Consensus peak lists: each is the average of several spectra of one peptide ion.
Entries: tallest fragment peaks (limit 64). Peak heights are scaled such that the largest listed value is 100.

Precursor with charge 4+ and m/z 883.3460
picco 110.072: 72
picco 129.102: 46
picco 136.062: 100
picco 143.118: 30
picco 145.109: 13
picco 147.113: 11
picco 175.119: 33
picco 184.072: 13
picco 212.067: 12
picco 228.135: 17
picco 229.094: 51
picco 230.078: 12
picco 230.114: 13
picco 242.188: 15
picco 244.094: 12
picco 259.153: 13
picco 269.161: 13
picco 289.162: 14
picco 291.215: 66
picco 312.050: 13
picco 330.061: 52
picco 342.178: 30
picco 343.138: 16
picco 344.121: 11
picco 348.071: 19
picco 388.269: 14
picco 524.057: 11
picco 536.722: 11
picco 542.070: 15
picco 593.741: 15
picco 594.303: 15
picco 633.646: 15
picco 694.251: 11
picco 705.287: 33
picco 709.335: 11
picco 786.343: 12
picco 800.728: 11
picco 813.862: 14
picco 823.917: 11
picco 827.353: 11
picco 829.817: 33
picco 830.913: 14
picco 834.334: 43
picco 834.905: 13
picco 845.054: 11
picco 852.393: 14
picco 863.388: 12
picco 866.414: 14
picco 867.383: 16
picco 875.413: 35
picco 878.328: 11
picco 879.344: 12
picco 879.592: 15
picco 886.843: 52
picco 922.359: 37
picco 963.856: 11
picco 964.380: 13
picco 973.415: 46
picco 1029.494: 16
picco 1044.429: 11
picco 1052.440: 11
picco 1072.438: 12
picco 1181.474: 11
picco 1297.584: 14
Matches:
- [iTRAQ4plex]-SDENDTEHNQNDDNATGM[Oxidation]SNENNDDHTSHL [very likely]
Theoretical neutral mass: 3529.3550 Da
Matched intensity: 29%
Cleavages seen: 11 of 29
Assignments: y2 +HL = 269.161 | y5 +HTS = 594.303 | y6 +D = 709.335 | y9 +NND = 1052.440 | y10 +E = 1181.474 | b5 = 705.287 | b8 +TEH = 1072.438 | b8 2+ = 536.722 | b9 2+ +N = 593.741 | b13 2+ = 829.817 | b14 2+ +N = 886.843 | b15 2+ +A = 922.359 | b14-NH3 2+ = 878.328 | b16-NH3 2+ = 964.380 | a8 = 1044.429 | int. ATG = 230.114 | int. NND = 344.121 | immonium H = 110.072 | whole tag = 145.109

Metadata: Sample source (organism): Plasmodium falciparum. MS/MS fragmentation: HCD.